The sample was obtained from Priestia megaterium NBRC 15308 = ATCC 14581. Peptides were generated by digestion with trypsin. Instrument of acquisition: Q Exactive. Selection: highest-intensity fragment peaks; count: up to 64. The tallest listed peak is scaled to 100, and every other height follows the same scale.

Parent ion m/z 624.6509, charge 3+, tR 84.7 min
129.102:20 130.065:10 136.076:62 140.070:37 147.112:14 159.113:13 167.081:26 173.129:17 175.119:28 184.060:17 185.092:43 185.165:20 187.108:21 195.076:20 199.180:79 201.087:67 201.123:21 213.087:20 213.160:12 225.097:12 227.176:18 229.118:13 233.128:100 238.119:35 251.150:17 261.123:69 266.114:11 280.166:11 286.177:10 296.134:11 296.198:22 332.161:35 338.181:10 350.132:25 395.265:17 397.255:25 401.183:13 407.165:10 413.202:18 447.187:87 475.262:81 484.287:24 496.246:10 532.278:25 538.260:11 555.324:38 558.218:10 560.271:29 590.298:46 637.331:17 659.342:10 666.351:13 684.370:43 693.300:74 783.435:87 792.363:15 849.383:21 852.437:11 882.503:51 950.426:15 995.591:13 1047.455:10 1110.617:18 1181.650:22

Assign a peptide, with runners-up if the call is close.
ETAEPYADLVVEASHLK (confidence 99%)

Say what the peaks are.
* 783.435 = y7
* 447.187 = internal PYAD
* 136.076 = imm Y
* 882.503 = y8
* 684.370 = y6
* 555.324 = y5
* 332.161 = internal PYA
* 560.271 = internal PYADL
* 350.132 = internal YAD
* 397.255 = y3
* 484.287 = y4
* 1181.650 = y11
* 129.102 = y1-18
* 213.087 = b2-18
* 1110.617 = y10
* 147.112 = y1
* 666.351 = y6-18
* 995.591 = y9
* 296.134 = internal ASH
* 659.342 = internal PYADLV
* 338.181 = internal SHL
Looks chimeric with: LISVVPSIDTGVCDAQTR (3+, m/z 625.33): y1 175.119, b2 227.176, y4 475.262, y6 693.300, y7 792.363, y8 849.383